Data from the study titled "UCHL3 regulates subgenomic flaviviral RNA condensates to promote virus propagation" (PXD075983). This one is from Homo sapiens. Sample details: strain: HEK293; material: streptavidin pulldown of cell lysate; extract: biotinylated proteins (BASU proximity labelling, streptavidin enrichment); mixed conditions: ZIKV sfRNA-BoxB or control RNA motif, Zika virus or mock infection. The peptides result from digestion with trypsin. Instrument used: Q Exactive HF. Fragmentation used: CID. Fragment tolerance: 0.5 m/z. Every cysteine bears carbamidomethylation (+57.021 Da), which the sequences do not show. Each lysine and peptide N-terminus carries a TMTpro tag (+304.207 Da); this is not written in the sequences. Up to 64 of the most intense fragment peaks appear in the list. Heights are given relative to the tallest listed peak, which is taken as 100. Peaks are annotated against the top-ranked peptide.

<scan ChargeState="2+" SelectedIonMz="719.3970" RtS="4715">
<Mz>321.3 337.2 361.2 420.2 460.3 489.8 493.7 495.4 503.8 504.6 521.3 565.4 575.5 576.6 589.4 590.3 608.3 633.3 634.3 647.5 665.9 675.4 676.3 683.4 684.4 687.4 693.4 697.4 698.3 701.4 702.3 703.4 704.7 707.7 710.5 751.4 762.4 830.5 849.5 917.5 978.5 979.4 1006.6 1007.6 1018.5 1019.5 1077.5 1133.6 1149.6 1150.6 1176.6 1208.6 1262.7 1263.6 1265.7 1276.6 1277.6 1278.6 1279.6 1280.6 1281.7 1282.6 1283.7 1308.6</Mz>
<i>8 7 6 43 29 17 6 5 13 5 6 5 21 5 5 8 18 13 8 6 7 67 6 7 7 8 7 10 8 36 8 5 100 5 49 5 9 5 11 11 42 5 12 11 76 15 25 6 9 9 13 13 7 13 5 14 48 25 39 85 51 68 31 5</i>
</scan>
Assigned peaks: 361.2 [y3]; 420.2 [b1]; 460.3 [y4]; 521.3 [b2]; 589.4 [y5]; 590.3 [b3-H2O]; 608.3 [b3]; 693.4 [a4]; 710.5 [precursor-H2O 2+]; 830.5 [y7]; 849.5 [b5]; 917.5 [y8]; 978.5 [b6]; 979.4 [b6 M+1]; 1018.5 [y9]; 1019.5 [y9 M+1]; 1077.5 [b7]; 1176.6 [b8]; 1263.6 [b9]
Candidates:
1. DTSIQEVVSR, probability 99%
Modifications: only the fixed ones
Formula: C54[13C]7H105N15[15N]2O22
Theoretical neutral mass: 1436.7796 Da
Matched intensity: 31%
Cleavages seen: 8 of 9
Taxon: Homo sapiens